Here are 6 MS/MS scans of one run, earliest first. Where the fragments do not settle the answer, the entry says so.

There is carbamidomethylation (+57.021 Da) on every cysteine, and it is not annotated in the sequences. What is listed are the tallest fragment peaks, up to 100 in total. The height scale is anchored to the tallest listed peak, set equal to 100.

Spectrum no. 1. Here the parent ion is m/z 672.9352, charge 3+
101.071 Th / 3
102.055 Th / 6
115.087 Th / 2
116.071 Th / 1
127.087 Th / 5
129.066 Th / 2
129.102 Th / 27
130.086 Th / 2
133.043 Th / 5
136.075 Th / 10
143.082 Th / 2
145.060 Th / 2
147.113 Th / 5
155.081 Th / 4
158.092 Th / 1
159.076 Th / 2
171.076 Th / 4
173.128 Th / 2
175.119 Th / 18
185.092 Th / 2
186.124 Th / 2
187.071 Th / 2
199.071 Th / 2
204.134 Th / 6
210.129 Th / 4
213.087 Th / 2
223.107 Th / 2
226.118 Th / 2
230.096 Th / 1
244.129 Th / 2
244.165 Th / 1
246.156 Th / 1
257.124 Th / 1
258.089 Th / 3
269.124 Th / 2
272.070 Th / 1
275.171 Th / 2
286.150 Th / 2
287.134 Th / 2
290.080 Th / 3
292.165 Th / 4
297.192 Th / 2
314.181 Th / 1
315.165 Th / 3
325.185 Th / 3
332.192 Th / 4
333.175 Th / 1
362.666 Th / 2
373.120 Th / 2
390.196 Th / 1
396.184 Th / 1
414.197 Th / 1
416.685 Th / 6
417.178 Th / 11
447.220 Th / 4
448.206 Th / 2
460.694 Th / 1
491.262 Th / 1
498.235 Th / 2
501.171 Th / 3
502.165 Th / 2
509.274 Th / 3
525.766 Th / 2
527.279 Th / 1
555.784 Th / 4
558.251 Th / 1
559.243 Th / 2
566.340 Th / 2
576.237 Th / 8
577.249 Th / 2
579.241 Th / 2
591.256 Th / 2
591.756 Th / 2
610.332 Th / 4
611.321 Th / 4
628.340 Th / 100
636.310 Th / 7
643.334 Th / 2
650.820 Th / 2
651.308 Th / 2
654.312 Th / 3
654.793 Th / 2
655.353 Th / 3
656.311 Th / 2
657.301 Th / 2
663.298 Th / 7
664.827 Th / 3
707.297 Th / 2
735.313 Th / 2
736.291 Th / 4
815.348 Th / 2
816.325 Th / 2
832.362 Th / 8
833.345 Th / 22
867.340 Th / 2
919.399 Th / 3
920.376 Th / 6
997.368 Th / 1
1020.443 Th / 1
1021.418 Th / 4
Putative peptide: YKDGDQCETSPCQ[Deamidated]N[Deamidated]QGK
Reliability: fair
Other possibilities: YKDGDQCETSPCQ[Deamidated]NQ[Deamidated]GK [speculative]; YKDGDQCETSPCQN[Deamidated]Q[Deamidated]GK [speculative]
The doubt is over which residue is modified.
Annotation, assuming the first:
- y1-H2O+, 129.102
- y7+, 833.345
- y7++, 417.178
- imm(Y), 136.075
- y8+, 920.376
- imm(E), 102.055
- y2+, 204.134
- y1+, 147.113
- imm(C(cam)), 133.043
- y4+, 447.220
- y9+, 1021.418
- y6+, 736.291
- b2+, 292.165
- y3+, 332.192
- y3-NH3+, 315.165
- imm(Q), 101.071
- b6+, 707.297
- b5+, 579.241
- y2-H2O+, 186.124
- y7-NH3+, 816.325
- y1-NH3+, 130.086
- y8++, 460.694
- y3-H2O+, 314.181

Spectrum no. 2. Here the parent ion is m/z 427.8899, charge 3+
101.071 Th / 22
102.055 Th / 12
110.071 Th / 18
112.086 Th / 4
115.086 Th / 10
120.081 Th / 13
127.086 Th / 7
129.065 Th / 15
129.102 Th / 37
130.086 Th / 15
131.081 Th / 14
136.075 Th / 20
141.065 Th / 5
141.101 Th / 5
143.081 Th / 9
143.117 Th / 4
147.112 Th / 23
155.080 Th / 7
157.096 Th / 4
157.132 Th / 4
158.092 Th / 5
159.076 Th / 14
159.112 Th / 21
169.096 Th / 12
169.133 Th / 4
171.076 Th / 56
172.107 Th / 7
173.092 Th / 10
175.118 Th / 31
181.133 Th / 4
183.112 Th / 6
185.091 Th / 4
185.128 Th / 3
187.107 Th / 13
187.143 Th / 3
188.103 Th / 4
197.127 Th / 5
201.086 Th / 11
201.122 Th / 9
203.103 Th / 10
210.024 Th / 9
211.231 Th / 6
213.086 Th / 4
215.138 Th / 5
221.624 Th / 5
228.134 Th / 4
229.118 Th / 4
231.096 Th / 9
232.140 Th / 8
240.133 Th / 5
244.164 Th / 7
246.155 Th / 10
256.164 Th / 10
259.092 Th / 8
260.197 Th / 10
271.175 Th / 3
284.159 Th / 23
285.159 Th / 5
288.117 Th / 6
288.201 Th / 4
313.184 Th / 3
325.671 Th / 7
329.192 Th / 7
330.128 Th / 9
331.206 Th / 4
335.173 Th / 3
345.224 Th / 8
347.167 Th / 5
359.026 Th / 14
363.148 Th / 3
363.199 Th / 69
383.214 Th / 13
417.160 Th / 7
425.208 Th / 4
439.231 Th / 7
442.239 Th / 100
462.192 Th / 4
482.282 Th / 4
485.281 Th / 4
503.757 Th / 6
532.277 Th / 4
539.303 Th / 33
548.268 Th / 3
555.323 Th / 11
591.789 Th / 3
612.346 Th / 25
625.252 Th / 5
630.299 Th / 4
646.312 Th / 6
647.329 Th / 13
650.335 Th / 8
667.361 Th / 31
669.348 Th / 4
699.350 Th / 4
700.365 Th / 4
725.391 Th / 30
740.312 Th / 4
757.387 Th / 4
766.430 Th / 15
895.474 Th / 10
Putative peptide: VSAQ[Deamidated]Q[Deamidated]VQGVHAR
Reliability: firm
Annotation:
- y5+, 539.303
- y1+, 175.118
- y6+, 667.361
- imm(Q), 101.071
- a2+, 159.112
- imm(H), 110.071
- y7+, 766.430
- b2+, 187.107
- y3+, 383.214
- b2-H2O+, 169.096
- y8+, 895.474
- y2+, 246.155
- internal AQ[Deamidated]Q[Deamidated], 330.128
- y6-NH3+, 650.335
- y6-NH3++, 325.671
- internal SAQ[Deamidated]Q[Deamidated], 417.160
- internal SAQ[Deamidated], 288.117
- b3-H2O+, 240.133
- y1-NH3+, 158.092
- y4+, 482.282
- imm(R-NH3), 112.086
- y11++, 591.789

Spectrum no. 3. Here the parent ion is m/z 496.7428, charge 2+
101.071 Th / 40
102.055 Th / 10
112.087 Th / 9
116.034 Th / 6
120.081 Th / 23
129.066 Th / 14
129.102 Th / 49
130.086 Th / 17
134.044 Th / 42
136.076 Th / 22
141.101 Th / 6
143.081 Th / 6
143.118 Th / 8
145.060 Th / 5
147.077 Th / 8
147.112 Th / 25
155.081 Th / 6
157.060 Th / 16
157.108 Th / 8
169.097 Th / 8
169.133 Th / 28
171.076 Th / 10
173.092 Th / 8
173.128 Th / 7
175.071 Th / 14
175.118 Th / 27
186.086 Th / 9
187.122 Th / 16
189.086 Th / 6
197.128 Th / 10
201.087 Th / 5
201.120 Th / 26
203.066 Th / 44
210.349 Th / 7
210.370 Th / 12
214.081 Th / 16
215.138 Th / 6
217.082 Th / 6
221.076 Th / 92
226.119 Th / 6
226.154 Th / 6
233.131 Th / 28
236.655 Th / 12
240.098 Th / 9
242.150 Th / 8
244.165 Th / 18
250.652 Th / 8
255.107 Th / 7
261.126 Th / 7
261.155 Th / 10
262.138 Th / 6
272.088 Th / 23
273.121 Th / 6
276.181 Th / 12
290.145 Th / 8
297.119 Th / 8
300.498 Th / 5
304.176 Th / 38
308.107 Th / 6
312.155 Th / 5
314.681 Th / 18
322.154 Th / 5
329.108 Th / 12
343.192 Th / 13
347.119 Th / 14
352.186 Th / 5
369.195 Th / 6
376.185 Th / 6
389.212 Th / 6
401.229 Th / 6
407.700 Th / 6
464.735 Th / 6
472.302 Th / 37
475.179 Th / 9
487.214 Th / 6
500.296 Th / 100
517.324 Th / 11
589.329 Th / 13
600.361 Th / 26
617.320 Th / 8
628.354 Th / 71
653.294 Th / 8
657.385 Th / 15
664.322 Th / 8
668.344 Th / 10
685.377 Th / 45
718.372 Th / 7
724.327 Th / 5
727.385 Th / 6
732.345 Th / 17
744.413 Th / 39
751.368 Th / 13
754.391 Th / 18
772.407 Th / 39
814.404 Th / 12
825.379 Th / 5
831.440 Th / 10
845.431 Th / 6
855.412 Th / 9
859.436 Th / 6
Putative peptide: M[Oxidation]LDLQNN[Deamidated]K
Reliability: tentative
Other possibilities: M[Oxidation]LDLQN[Deamidated]NK [speculative]
The doubt is over which residue is modified.
Annotation, assuming the first:
- y1-H2O+, 129.102
- imm(Q), 101.071
- a2+, 233.131
- y1+, 147.112
- y1-NH3+, 130.086
- y6+, 732.345
- b2-CH4SO+, 197.128
- y5+, 617.320
- b2+, 261.126
- y4-NH3+, 487.214
- y3+, 376.185
- y2+, 262.138
- y7+, 845.431
- prec-CH4SO++, 464.735
- b3-CH4SO+, 312.155

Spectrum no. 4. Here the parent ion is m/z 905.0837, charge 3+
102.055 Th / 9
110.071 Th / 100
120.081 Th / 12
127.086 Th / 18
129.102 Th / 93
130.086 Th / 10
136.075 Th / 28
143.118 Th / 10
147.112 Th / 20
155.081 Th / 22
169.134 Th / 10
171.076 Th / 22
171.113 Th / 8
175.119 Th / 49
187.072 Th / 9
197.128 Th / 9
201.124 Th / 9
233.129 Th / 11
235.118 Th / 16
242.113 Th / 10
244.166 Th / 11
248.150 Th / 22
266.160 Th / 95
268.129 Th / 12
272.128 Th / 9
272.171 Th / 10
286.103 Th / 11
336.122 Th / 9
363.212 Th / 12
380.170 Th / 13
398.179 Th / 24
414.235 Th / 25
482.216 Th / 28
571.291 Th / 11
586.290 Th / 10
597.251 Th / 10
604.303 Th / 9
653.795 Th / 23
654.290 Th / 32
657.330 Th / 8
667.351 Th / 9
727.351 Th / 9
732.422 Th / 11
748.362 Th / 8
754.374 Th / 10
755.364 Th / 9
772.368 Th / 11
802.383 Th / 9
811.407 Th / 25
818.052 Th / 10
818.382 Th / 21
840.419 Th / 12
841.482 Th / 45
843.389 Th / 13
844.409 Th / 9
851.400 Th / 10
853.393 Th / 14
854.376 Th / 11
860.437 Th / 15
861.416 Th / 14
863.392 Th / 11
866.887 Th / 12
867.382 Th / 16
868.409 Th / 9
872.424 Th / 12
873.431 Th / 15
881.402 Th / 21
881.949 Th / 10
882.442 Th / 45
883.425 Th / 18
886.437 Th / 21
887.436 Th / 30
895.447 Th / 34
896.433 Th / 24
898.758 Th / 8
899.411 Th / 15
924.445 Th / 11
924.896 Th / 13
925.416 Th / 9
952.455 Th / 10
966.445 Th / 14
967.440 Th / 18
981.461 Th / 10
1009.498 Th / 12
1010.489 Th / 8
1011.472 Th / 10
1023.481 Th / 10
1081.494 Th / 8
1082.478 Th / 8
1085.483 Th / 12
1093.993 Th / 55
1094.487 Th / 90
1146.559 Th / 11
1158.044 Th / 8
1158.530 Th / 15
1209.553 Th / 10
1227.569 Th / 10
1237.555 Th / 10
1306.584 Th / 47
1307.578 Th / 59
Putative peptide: YPHKPEIN[Deamidated]STTHPGADLQEN[Deamidated]FCR
Reliability: fair
Annotation:
- imm(H), 110.071
- y19++, 1094.487
- y11+, 1307.578
- y1+, 175.119
- y11++, 654.290
- imm(Y), 136.075
- y3+, 482.216
- b3+, 398.179
- y21+++, 818.382
- y7+, 967.440
- y15++, 867.382
- prec-NH3+++, 899.411
- y20++, 1158.530
- b3-H2O+, 380.170
- y16++, 924.896
- imm(F), 120.081
- internal PHK, 363.212
- y19-H2O++, 1085.483
- b14-NH3++, 772.368
- a2+, 233.129
- y4+, 597.251
- imm(E), 102.055
- y8+, 1082.478

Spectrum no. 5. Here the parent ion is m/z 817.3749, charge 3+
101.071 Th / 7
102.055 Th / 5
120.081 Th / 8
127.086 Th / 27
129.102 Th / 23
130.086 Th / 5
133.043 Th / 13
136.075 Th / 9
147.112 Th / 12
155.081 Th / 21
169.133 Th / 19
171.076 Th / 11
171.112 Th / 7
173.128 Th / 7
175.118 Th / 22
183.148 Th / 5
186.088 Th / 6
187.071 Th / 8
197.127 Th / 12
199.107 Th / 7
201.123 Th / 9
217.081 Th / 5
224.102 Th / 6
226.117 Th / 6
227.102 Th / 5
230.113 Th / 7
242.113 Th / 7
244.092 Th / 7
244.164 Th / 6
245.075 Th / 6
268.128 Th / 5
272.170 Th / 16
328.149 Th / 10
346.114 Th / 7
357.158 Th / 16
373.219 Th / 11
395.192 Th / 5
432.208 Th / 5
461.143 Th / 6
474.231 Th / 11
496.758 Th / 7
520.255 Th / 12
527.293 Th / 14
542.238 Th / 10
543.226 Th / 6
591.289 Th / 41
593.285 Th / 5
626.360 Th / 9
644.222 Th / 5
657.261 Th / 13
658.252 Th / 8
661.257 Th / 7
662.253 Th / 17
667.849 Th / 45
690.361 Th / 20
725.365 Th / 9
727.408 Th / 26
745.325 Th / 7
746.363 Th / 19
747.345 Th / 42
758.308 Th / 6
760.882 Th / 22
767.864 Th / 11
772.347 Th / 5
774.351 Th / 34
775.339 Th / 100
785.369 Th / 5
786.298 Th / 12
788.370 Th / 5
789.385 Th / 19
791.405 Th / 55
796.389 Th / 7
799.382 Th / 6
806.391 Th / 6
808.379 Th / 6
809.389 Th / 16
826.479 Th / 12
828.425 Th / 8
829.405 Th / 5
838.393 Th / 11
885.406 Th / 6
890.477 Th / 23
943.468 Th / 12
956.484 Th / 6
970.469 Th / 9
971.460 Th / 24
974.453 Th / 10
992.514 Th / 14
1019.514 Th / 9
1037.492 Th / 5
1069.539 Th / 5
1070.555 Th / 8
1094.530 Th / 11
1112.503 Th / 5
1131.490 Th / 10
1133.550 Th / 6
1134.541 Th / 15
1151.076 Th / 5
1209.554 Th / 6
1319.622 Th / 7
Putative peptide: RQ[Deamidated]ECSIPVCGQDQ[Deamidated]VTVAM[Oxidation]TPR
Reliability: good
Annotation:
- b6+, 775.339
- y7+, 791.405
- a6+, 747.345
- y5+, 591.289
- y7-CH4SO+, 727.408
- b8+, 971.460
- y8+, 890.477
- y1+, 175.118
- y6+, 690.361
- b5+, 662.253
- internal PVC, 357.158
- y2+, 272.170
- y10+, 1134.541
- y5-CH4SO+, 527.293
- imm(C(cam)), 133.043
- internal PVCGQD, 657.261
- y4+, 520.255
- y8-CH4SO+, 826.479
- a8+, 943.468
- y15++, 838.393
- y3+, 373.219
- b9+, 1131.490
- internal PVCGQ, 542.238
- y6-CH4SO+, 626.360
- y9+, 1019.514
- internal CGQ, 346.114
- imm(Q), 101.071
- y12+, 1319.622
- b6-NH3+, 758.308
- internal CGQD, 461.143
- y15-CH4SO++, 806.391
- imm(E), 102.055

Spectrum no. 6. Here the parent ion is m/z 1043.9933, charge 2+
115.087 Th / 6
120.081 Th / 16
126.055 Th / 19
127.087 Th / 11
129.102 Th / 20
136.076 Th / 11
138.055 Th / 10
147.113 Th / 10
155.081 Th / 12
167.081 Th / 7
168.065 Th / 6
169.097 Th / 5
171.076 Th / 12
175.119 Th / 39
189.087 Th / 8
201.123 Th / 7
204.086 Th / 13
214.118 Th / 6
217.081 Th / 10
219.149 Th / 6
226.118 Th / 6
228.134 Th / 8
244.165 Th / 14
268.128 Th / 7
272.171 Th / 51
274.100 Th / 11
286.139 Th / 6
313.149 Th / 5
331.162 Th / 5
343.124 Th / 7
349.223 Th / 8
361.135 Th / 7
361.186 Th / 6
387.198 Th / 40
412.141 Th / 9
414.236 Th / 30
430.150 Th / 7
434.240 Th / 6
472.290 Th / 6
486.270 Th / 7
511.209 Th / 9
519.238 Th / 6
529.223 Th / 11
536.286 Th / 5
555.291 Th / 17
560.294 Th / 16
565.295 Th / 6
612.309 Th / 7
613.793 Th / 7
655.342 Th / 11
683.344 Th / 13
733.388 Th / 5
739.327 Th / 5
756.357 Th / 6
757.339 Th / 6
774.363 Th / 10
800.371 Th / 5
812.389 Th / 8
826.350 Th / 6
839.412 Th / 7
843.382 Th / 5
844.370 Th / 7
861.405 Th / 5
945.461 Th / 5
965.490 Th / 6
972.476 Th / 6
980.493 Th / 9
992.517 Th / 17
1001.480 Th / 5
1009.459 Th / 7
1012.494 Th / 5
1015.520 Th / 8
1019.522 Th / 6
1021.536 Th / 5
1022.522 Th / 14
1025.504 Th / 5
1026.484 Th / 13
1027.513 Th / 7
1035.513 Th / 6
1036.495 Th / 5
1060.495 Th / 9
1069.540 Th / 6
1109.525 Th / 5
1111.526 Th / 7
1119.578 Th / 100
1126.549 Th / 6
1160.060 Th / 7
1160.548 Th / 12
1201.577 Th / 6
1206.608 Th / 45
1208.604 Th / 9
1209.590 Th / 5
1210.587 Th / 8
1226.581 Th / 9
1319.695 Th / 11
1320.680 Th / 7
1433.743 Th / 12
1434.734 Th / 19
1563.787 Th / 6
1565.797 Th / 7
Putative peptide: SEGSSVNLSPP[Oxidation]LEQCVPDR
Reliability: speculative
Other possibilities: SEGSSVNLSP[Oxidation]PLEQCVPDR [speculative]
The doubt is over which residue is modified.
Annotation, assuming the first:
- y3+, 387.198
- y1+, 175.119
- b3+, 274.100
- b6-H2O+, 529.223
- b8+, 774.363
- b2+, 217.081
- y10+, 1226.581
- a2+, 189.087
- b4+, 361.135
- y9-H2O+, 1111.526
- y4+, 486.270
- b4-H2O+, 343.124
- b5-H2O+, 430.150
- y10++, 613.793
- b9-NH3+, 844.370
- b8-NH3+, 757.339
- b8-H2O+, 756.357
- b9-H2O+, 843.382

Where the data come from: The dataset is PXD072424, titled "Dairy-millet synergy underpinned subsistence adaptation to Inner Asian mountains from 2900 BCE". Organism of origin: Homo sapiens. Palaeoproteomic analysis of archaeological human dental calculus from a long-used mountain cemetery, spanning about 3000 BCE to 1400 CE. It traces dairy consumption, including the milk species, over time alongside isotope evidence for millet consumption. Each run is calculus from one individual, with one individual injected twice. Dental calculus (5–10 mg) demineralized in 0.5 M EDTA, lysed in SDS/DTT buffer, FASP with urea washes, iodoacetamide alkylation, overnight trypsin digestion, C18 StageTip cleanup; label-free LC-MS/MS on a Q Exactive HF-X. Proteins were cut into peptides with trypsin.